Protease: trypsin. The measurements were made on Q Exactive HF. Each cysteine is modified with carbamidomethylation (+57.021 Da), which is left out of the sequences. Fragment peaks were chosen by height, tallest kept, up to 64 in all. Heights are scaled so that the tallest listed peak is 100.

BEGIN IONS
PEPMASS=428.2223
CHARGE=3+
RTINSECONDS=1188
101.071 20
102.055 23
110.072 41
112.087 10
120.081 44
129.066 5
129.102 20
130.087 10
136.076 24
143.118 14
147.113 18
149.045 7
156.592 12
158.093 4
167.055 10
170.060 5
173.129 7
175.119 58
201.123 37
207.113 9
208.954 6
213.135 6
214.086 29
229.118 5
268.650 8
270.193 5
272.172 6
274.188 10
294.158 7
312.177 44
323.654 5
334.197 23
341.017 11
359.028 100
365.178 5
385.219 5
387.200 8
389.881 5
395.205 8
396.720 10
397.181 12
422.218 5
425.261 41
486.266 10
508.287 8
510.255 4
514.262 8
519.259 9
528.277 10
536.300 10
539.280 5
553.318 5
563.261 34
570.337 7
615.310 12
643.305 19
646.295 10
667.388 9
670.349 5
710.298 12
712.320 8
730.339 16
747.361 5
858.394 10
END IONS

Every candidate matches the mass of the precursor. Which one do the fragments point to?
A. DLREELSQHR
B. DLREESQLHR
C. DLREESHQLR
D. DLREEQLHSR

B.

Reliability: very high, 99%
Peak assignments: 101.071: Q immonium | 102.055: E immonium | 110.072: H immonium | 112.087: R-NH3 immonium | 156.592: y2 2+ | 158.093: y1-NH3 | 175.119: y1 | 201.123: a2 | 213.135: y3 2+ | 229.118: b2 | 268.650: y4-NH3 2+ | 312.177: y2 | 385.219: b3 | 389.881: y9 3+ | 422.218: precursor-H2O 3+ | 425.261: y3 | 486.266: a4 | 514.262: b4 | 519.259: y8-NH3 2+ | 528.277: internal LREE | 553.318: y4 | 615.310: a5 | 643.305: b5 | 712.320: b6-H2O | 730.339: b6 | 858.394: b7